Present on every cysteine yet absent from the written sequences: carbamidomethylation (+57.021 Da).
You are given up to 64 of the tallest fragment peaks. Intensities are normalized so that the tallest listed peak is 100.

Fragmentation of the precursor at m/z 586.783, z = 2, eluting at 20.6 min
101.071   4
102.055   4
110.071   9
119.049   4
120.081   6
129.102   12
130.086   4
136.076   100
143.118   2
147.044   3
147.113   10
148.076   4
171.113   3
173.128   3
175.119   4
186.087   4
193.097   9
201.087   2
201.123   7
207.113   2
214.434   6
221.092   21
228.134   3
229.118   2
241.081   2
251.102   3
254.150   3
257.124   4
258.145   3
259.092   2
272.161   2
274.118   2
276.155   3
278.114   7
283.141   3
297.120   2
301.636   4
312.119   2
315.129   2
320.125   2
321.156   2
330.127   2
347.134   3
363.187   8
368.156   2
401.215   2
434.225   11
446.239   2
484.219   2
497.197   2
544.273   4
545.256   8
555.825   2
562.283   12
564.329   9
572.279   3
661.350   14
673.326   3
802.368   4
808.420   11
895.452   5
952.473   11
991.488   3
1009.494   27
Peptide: YGGSFVQASEK 99%
Cleavages seen: 10 of 10 | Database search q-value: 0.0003 | Order not shown by the fragments: none
Fragment ions: 101.071 (immonium Q) | 102.055 (immonium E) | 120.081 (immonium F) | 129.102 (y1-H2O) | 130.086 (y1-NH3) | 136.076 (immonium Y) | 147.113 (y1) | 193.097 (a2) | 221.092 (b2) | 228.134 (internal VQ) | 258.145 (y2-H2O) | 276.155 (y2) | 278.114 (b3) | 347.134 (b4-H2O) | 363.187 (y3) | 434.225 (y4) | 446.239 (internal FVQA) | 544.273 (y5-H2O) | 545.256 (y5-NH3) | 562.283 (y5) | 661.350 (y6) | 808.420 (y7) | 895.452 (y8) | 952.473 (y9) | 991.488 (y10-H2O) | 1009.494 (y10)

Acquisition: Taxonomy: Xenopus laevis. Stage NF60 calvaria cleaned with collagenase/trypsin and dried, chondroitinase-treated, then extracted sequentially with 4 M guanidine (E1) and 0.5 M EDTA (E2). SP3 cleanup and trypsin digestion, reversed-phase nanoLC on UltiMate 3000 with Q Exactive HF-X, HCD. Conditions of this sample: material: calvaria bone (frontoparietal); time: stage NF60 (metamorphic tadpole). The enzyme used for digestion was trypsin. MS/MS on Q Exactive HF-X, fragmentation by HCD.